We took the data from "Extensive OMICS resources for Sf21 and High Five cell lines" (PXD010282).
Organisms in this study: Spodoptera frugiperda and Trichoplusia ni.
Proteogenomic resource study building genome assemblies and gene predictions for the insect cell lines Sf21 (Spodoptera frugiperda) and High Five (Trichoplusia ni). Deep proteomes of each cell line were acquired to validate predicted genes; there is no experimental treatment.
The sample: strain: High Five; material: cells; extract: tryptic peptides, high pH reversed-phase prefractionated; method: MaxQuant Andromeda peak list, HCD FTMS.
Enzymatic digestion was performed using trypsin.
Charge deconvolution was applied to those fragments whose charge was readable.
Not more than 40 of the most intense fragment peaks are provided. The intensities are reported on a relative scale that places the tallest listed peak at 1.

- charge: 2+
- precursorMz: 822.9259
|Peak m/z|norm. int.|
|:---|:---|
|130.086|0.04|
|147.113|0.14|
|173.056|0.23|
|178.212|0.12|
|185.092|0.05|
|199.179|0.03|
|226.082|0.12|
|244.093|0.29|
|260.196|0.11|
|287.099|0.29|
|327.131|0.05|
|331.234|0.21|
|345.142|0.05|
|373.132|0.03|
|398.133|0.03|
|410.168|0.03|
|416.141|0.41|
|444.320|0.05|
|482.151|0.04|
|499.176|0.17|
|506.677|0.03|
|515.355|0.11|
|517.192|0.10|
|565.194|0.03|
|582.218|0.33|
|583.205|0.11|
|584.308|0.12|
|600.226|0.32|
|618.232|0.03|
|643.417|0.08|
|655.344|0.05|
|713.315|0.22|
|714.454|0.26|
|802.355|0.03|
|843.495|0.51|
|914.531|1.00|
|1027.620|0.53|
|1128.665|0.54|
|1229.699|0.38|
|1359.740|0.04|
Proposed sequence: (carb)-ENETTLAEAQALAIK (favoured)
Peak labels: {"y1": 147.113, "y2": 260.196, "y3": 331.234, "y4": 444.320, "y5": 515.355, "y6": 643.417, "y7": 714.454, "y8": 843.495, "y9": 914.531, "y10": 1027.620, "y11": 1128.665, "y12": 1229.699, "b1": 173.056, "b2": 287.099, "b3": 416.141, "b4": 517.192, "b5": 618.232, "b7": 802.355, "y1-NH3": 130.086, "b3-H2O": 398.133, "b4-H2O": 499.176, "b5-H2O": 600.226, "b6-H2O": 713.315, "NE-H2O internal": 226.082, "NE internal": 244.093, "NET-H2O internal": 327.131, "NET internal": 345.142}